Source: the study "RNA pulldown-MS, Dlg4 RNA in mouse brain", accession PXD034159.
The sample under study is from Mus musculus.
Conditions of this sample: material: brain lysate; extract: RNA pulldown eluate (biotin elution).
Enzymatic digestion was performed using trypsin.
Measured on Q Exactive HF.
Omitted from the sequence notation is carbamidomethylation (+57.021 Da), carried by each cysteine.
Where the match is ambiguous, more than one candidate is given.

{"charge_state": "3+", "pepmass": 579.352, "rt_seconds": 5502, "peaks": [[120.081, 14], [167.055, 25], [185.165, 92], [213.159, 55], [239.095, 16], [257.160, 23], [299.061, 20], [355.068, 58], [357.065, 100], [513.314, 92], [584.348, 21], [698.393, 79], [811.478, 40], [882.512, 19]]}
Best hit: LVLGLSLSAALNAPIQR (90%)
Modified residues: none | Calculated monoisotopic mass: 1735.0356 Da | Cleavages seen: 6 of 16 | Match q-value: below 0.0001 | From protein: Methylcrotonoyl-CoA carboxylase beta chain, mitochondrial (Mccc2, Q3ULD5)
Matched peaks:
ion	m/z
y4	513.314
y4++	257.160
y5	584.348
y6	698.393
y7	811.478
y8	882.512
b2	213.159
a2	185.165